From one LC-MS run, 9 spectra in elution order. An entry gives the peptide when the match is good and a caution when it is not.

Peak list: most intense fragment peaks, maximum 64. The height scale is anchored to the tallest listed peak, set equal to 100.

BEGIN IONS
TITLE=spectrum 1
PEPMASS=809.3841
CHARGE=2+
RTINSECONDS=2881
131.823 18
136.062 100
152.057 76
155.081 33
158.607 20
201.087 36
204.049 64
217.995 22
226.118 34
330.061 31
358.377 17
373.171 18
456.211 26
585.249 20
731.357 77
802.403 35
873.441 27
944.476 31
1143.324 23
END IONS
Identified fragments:
ion	m/z
y7	731.357
y8 +A	802.403
y9 +A	873.441
y10 +A	944.476
b4	373.171
b2-H2O	155.081
b3-H2O	226.118
PASAE internal	456.211
Proposed sequence: ATAEATEAAAPASAEEK
Conf.: 90%
Other candidates: -
Modifications: none

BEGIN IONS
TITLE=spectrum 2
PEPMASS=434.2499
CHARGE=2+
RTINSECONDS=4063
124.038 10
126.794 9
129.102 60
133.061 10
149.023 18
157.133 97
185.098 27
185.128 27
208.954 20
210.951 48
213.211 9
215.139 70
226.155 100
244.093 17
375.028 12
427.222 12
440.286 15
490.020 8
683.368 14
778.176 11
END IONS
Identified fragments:
ion	m/z
y2 +PV	215.139
y4 +PK	440.286
y6 +DQ	683.368
b2 +AL	185.128
a2	157.133
Proposed sequence: ALDQPKPV
Conf.: 60%
Other candidates: -

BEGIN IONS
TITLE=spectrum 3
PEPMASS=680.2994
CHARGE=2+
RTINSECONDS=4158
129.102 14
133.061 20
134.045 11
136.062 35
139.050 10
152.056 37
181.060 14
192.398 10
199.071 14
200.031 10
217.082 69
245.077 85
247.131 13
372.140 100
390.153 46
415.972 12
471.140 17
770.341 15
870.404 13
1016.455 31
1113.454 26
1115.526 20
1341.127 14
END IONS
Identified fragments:
ion	m/z
y1 +D	134.045
y2 +L	247.131
y8	1016.455
y9 +V	1115.526
b2 +DE	245.077
b9	1113.454
a2	217.082
Proposed sequence: DEVEERPEELD
Conf.: 75%
Other candidates: -

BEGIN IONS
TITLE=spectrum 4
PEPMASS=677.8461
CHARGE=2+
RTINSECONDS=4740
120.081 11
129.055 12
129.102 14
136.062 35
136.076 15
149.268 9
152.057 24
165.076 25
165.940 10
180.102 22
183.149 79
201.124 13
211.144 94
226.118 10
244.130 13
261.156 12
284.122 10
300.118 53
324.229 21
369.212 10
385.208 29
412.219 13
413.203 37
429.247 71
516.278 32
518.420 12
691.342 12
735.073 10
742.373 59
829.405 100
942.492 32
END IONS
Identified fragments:
ion	m/z
y2 +NK	261.156
y4 +PA	429.247
y5 +S	516.278
y7 +PE	742.373
y8 +S	829.405
y9 +I	942.492
b3 +SDP	300.118
b4 +L	413.203
y1-H2O	129.102
y2-NH3	244.130
y4-NH3	412.219
a4	385.208
PL-CO internal	183.149
IS internal	201.124
PL internal	211.144
PLI internal	324.229
Proposed sequence: SDPLISPESPANK
Conf.: 99%
Other candidates: -
Modifications: none

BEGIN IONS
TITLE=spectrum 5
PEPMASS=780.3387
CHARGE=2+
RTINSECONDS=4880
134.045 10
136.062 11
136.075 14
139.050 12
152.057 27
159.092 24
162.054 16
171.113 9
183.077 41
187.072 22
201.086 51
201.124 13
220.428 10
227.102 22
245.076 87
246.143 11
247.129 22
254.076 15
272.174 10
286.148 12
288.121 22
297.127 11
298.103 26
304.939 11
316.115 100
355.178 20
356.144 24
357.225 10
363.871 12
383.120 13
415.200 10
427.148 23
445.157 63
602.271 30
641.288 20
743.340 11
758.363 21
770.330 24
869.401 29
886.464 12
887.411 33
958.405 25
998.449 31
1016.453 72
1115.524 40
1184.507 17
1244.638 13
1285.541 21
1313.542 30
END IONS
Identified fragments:
ion	m/z
y1 +D	134.045
y2 +L	247.129
y5 +PEE	602.271
y6 +R	758.363
y7 +E	887.411
y8 +E	1016.453
y9 +V	1115.524
b2 +(fo)-TA	201.086
b3 +D	316.115
b4 +E	445.157
b8	958.405
b10 +PE	1184.507
b11 +E	1313.542
y7-H2O	869.401
y8-H2O	998.449
b2-H2O	183.077
b3-H2O	298.103
b4-H2O	427.148
a3	288.121
AD internal	187.072
PE internal	227.102
DE internal	245.076
PEE internal	356.144
Proposed sequence: (fo)-TADEVEERPEELD
Conf.: 90%
Other candidates: -
Modifications: formylation on the N-terminus

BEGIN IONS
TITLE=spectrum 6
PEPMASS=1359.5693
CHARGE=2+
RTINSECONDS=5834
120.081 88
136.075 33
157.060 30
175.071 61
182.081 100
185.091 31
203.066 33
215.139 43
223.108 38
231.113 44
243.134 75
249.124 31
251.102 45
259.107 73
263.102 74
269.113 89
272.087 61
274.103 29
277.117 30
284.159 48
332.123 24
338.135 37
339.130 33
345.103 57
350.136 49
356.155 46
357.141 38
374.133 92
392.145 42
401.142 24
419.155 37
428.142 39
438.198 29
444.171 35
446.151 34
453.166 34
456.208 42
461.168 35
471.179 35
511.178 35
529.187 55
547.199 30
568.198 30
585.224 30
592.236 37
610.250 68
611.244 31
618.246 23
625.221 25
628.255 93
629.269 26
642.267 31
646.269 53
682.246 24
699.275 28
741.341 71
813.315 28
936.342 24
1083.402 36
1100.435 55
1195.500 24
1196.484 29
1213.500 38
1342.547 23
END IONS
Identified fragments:
ion	m/z
y1 +Y	182.081
y2 +S	269.113
y5 +FDS	618.246
b4	345.103
b5 +T	446.151
b6 +T	547.199
b7 +V	646.269
y2-H2O	251.102
y3-H2O	338.135
y4-H2O	453.166
b5-H2O	428.142
b6-H2O	529.187
b7-H2O	628.255
b8-H2O	741.341
GDT internal	274.103
FDS-H2O internal	332.123
FDS internal	350.136
PSGN internal	356.155
SGND internal	374.133
EFD internal	392.145
imm. F	120.081
imm. Y	136.075
Proposed sequence: GDGDTTVIGGPSGNDGGNSAEIEFDSSY
Conf.: 90%
Other candidates: -
Modifications: none

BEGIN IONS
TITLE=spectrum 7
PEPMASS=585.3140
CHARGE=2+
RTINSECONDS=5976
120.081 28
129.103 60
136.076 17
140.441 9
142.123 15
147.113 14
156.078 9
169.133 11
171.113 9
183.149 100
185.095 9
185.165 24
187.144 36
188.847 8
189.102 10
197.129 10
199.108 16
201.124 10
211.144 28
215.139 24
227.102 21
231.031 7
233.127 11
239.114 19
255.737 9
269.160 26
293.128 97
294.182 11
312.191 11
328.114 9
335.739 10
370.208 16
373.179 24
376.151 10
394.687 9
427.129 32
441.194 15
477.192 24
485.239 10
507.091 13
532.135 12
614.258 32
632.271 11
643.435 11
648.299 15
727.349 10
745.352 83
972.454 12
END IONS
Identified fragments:
ion	m/z
y2 +HI	269.160
y3 +T	370.208
y4 +D	485.239
y5 +Y	648.299
y6 +P	745.352
y6^2+	373.179
b2 +IT	215.139
b3 +P	312.191
b2-H2O	197.129
b3-H2O	294.182
a2	187.144
PYD internal	376.151
PYDTH internal	614.258
imm. Y	136.076
Proposed sequence: ITPIPYDTHI
Conf.: 99%
Other candidates: -
Modifications: none

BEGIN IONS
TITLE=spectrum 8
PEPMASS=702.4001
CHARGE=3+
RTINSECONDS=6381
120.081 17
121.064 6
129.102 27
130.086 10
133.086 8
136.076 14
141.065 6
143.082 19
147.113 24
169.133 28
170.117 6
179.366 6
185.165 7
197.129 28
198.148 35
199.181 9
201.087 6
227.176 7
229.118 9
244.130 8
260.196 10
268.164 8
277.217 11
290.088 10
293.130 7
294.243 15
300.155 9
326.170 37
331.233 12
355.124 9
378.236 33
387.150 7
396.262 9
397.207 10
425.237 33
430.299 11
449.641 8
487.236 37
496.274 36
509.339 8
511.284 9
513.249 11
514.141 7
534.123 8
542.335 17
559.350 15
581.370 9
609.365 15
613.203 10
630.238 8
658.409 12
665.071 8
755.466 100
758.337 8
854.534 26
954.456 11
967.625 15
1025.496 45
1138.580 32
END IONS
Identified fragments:
ion	m/z
y1 +K	147.113
y2 +L	260.196
y3 +A	331.233
y4 +V	430.299
y5 +E	559.350
y6 +V	658.409
y7 +P	755.466
y7^2+	378.236
y8 +V	854.534
y9 +I	967.625
b2 +AA	143.082
b4 +ED	387.150
b6 +QD	630.238
b7 +K	758.337
b9 +PV	954.456
b10 +A	1025.496
b10^2+	513.249
b11 +I	1138.580
y1-H2O	129.102
y1-NH3	130.086
b6-NH3	613.203
a3	244.130
PV-CO internal	169.133
PV internal	197.129
II-CO internal	199.181
AE internal	201.087
II internal	227.176
VE internal	229.118
PVA internal	268.164
EVA internal	300.155
PVE internal	326.170
KPVA internal	396.262
VPVE internal	425.237
PVEVA internal	496.274
PVEVAL internal	609.365
Proposed sequence: AAEDQDKPVAIIVPVEVALK
Conf.: 99%
Other candidates: -
Modifications: none

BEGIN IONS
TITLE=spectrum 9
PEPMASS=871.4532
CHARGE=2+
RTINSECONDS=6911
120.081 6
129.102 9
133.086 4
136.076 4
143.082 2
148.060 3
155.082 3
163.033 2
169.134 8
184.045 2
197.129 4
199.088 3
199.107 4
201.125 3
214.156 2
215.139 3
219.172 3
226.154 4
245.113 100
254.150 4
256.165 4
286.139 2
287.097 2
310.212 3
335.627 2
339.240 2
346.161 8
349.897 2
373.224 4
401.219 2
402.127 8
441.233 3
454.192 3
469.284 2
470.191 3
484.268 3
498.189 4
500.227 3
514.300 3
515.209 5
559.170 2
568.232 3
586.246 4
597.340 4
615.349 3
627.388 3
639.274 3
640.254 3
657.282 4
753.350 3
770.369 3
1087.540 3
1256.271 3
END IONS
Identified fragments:
ion	m/z
y1 +E	148.060
y2 +P	245.113
y3 +T	346.161
b3 +IDG	286.139
b5 +ND	515.209
b8 +IAA	770.369
b11 +IFG	1087.540
y4-H2O	441.233
a2	201.125
AA internal	143.082
GP internal	155.082
PV-CO internal	169.134
PV internal	197.129
TP internal	199.107
LT internal	215.139
GPV internal	254.150
IAA internal	256.165
DGN internal	287.097
PVL internal	310.212
FGPV internal	401.219
DGND internal	402.127
imm. F	120.081
Proposed sequence: IDGNDIAAIFGPVLTPE
Conf.: 85%
Other candidates: -
Modifications: none

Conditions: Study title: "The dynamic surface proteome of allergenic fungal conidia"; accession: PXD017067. The sample: strain: CEA10; material: resting conidia. The proteins underwent trypsin digestion. Analysis was carried out on Q Exactive.